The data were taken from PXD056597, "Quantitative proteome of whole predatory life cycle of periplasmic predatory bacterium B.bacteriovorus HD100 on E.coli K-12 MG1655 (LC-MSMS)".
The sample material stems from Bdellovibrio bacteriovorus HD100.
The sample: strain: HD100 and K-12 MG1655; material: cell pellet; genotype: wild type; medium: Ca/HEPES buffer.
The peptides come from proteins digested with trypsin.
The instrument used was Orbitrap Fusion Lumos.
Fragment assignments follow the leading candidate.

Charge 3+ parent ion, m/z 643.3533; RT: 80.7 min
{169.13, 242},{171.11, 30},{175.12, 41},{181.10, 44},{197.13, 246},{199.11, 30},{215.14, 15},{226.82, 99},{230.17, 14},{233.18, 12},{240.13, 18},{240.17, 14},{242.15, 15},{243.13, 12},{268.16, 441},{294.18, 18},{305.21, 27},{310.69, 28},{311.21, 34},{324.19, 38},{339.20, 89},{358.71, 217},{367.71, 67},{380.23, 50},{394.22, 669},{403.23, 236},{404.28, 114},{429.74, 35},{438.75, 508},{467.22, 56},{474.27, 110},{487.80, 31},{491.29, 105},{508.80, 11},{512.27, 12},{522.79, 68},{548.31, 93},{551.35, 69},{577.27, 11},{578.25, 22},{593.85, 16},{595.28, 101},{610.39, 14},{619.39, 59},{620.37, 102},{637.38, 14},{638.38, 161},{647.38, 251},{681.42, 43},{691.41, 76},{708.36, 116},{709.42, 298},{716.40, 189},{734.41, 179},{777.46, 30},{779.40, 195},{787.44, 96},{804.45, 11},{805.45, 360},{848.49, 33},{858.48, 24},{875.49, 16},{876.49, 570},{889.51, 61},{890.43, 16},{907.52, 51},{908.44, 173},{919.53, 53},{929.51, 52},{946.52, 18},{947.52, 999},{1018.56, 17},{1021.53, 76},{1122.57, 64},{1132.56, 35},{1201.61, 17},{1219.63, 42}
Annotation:
y1: 175.12
y3: 467.22
y4: 595.28
y5: 708.36
y6: 779.40
y7: 908.44
y8: 1021.53
y9: 1122.57
y10: 1219.63
b1: 404.28
b2: 551.35
b3: 638.38
b4: 709.42
b6: 907.52
y4-H2O: 577.27
y4-NH3: 578.25
y7-H2O: 890.43
y10-H2O: 1201.61
b3-H2O: 620.37
b4-H2O: 691.41
b6-H2O: 889.51
a3: 610.39
a4: 681.42
int. PTLEA: 512.27
cleaved tag: 305.21
Suggested sequence: (tmtpro)-VFSAPTLEAIQYER
Conf.: confident
Molecular formula: C82[13C]7H139N19[15N]2O26; Precursor mass error: +0.3 ppm; Source protein: Transcriptional regulator (dctD, Q6MJ90); Residues: 32-45; Measured neutral mass: 1927.038 Da; Stretches of unproven order: Y12-E13